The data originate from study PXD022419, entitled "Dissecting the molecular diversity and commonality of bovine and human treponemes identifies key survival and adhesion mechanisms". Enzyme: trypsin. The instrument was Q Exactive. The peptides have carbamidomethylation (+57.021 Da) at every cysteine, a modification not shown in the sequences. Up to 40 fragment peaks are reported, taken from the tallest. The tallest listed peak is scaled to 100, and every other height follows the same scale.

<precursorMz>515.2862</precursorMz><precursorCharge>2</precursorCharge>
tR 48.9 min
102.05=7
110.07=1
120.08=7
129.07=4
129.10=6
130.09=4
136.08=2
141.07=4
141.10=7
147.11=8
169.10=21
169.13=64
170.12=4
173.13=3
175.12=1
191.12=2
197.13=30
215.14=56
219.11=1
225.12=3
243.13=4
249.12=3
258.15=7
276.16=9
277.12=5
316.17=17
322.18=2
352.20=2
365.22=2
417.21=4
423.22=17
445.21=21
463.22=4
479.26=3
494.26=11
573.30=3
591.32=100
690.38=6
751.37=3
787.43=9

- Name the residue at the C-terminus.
  It is lysine (K).

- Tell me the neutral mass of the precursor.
  Evaluating 2 × (m/z − 1.00728) gives 1028.558 Da.

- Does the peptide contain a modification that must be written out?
  No, nothing to report.

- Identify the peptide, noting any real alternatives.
  ELPVPAFEK - 0.99

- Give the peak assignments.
  a1 (102.05) | immonium F (120.08) | y1-H2O (129.10) | y1-NH3 (130.09) | int PA-CO (141.10) | y1 (147.11) | int PA (169.10) | int PV-CO (169.13) | int AF-CO (191.12) | int PV (197.13) | a2 (215.14) | int AF (219.11) | b2-H2O (225.12) | b2 (243.13) | int FE-CO (249.12) | y2-H2O (258.15) | y2 (276.16) | int FE (277.12) | int PAF (316.17) | b3-H2O (322.18) | int PVPA (365.22) | y3 (423.22) | int PAFE (445.21) | y4 (494.26) | y5-H2O (573.30) | y5 (591.32) | y6 (690.38) | y7 (787.43)

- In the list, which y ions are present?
  y1, y2, y3, y4, y5, y6 and y7.

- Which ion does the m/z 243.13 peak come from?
  m/z 243.13 represents b2, namely the first 2 residues (EL), charge 1+.

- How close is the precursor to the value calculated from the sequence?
  The m/z calculates to 515.2844, so the error is +3.5 ppm.